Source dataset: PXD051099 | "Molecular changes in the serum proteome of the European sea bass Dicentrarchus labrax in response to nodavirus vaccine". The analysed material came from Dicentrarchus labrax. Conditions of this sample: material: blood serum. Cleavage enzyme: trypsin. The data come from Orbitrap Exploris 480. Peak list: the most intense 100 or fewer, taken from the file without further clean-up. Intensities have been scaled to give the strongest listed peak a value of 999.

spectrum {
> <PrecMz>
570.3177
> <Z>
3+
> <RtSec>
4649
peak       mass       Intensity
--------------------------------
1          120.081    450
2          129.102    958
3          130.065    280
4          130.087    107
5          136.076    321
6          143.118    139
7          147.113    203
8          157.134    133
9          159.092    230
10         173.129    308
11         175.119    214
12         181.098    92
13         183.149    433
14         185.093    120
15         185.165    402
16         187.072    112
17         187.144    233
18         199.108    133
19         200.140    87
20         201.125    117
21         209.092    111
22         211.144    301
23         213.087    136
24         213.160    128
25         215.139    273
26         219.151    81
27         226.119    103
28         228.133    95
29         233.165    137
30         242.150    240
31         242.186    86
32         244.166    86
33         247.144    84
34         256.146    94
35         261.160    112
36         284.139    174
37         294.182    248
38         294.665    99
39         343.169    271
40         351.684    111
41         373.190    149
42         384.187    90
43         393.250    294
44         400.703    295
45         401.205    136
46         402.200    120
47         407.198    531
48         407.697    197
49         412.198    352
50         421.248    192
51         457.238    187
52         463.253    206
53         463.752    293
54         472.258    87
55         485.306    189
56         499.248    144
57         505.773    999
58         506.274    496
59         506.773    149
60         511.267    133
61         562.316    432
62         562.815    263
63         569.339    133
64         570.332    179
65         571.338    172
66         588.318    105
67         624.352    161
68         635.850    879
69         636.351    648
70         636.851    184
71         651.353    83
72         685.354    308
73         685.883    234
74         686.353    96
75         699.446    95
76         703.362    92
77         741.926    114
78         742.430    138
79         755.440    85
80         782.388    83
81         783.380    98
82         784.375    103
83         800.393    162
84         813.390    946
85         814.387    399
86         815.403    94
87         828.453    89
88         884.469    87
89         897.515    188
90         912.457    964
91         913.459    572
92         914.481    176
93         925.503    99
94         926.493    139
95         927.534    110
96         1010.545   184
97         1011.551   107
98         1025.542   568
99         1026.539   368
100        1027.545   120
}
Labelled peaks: 175.119 -> y1, 588.318 -> y5, 294.665 -> y5^2, 703.362 -> y6, 800.393 -> y7, 400.703 -> y7^2, 457.238 -> y8^2, 1010.545 -> y9, 505.773 -> y9^2, 562.316 -> y10^2, 635.850 -> y11^2, 741.926 -> y13^2, 343.169 -> y6-H2O^2, 782.388 -> y7-H2O, 783.380 -> y7-NH3, 209.092 -> b2-H2O, 421.248 -> b4-H2O, 199.108 -> a2, 120.081 -> Imm-F, 401.205 -> y7^2 isotope, 506.274 -> y9^2 isotope, 506.773 -> y9^2 2nd isotope, 562.815 -> y10^2 isotope, 636.351 -> y11^2 isotope, 636.851 -> y11^2 2nd isotope, 742.430 -> y13^2 isotope, 1011.551 -> y9 isotope
Plausible peptides:
- EPLVFLPLPDAEGRR [99%]
Mods: none | Molecular formula: C78H125N21O22 | Calculated mass: 1707.9308 Da | Cleavages seen: 9 of 14 | Protein's organism: Dicentrarchus labrax | Precursor neutral mass: 1707.931 Da